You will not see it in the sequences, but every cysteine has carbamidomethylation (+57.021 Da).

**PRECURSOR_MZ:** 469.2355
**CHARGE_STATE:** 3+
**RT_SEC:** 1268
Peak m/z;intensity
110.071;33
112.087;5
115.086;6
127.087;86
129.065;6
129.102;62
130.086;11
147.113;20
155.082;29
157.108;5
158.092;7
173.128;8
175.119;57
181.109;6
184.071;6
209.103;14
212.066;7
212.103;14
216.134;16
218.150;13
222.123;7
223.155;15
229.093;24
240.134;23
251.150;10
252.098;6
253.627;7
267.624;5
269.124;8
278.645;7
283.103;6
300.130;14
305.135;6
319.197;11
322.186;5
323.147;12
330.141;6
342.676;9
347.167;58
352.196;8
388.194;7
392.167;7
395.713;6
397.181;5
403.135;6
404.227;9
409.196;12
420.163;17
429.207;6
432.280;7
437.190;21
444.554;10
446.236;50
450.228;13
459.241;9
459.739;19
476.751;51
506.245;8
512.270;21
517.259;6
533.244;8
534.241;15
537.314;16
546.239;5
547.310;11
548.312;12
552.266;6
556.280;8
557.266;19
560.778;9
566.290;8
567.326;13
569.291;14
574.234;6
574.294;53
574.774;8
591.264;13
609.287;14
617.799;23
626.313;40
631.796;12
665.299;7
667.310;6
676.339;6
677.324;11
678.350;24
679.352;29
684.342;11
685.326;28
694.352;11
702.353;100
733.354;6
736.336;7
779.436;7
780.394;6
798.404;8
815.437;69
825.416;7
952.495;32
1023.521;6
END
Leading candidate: GPNNAHIQQVGDR
Match confidence: near certain, 99%
Molecular formula: C57H92N22O20
Backbone bonds with an ion: 11 of 12
Residues whose order the peaks leave open: G11-D12
Ions assigned: 175.119 = y1, 347.167 = y3, 446.236 = y4, 574.294 = y5, 702.353 = y6, 815.437 = y7, 952.495 = y8, 476.751 = y8++, 512.270 = y9++, 569.291 = y10++, 626.313 = y11++, 450.228 = y12+++, 155.082 = b2, 269.124 = b3, 591.264 = b6, 157.108 = y1-H2O, 158.092 = y1-NH3, 330.141 = y3-NH3, 429.207 = y4-NH3, 556.280 = y5-H2O, 557.266 = y5-NH3, 278.645 = y5-H2O++, 684.342 = y6-H2O, 685.326 = y6-NH3, 342.676 = y6-H2O++, 798.404 = y7-NH3, 560.778 = y10-NH3++, 617.799 = y11-NH3++, 252.098 = b3-NH3, 574.234 = b6-NH3, 127.087 = a2, 181.109 = internal-AH-CO, 209.103 = internal-AH, 212.103 = internal-PN, 223.155 = internal-HI-CO, 229.093 = internal-NN, 251.150 = internal-HI, 300.130 = internal-NNA, 322.186 = internal-AHI, 323.147 = internal-NAH, 397.181 = internal-PNNA, 437.190 = internal-NNAH, 534.241 = internal-PNNAH, 110.071 = imm H, 112.087 = imm R-NH3

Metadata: Organism(s): Homo sapiens. Sample details: clinical group: histologically normal; time: adult; material: retina; extract: basic reversed-phase peptide fractionation; method: basic reversed-phase fractionation, LTQ Orbitrap Elite; fraction: 17. The fragments were produced by HCD.